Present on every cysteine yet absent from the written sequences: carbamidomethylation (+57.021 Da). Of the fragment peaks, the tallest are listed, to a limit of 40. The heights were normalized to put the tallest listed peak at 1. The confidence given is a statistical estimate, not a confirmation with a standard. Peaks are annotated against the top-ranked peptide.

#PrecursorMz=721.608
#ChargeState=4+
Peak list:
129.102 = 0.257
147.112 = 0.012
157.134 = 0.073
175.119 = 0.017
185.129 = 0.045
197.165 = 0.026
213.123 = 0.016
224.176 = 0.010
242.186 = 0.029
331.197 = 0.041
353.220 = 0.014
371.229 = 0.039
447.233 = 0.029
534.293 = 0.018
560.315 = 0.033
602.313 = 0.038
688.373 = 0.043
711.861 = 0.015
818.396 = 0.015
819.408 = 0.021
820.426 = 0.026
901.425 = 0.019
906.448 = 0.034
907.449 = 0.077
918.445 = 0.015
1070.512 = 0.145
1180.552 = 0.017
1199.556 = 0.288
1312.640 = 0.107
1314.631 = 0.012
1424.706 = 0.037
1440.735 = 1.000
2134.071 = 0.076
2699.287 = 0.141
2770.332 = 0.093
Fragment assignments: 147.112 [y1]; 331.197 [y3]; 602.313 [y6]; 818.396 [y8]; 2134.071 [y21]; 2699.287 [y26]; 2770.332 [y27]; 185.129 [b2]; 129.102 [y1-18]; 819.408 [y16-18^2]; 157.134 [a2]
Leading candidate: IASESFDGPRPARSEPASPISEPSSPSK, probability 0.90
PTMs: none
Explained intensity: 28%
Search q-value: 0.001
Protein: Uncharacterized protein (LOC100827723, I1IQE0)
Organism: Brachypodium distachyon
Measured neutral mass: 2882.403 Da

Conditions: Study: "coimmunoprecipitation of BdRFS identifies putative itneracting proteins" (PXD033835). The sample is from Brachypodium distachyon. Experimental condition: material: leaf; health: healthy; extract: co-immunoprecipitation eluate, in-gel trypsin digest. Proteolytic enzyme: trypsin. Data were collected on Q Exactive HF. Fragment peaks have been charge-reduced to 1+ wherever their charge could be determined.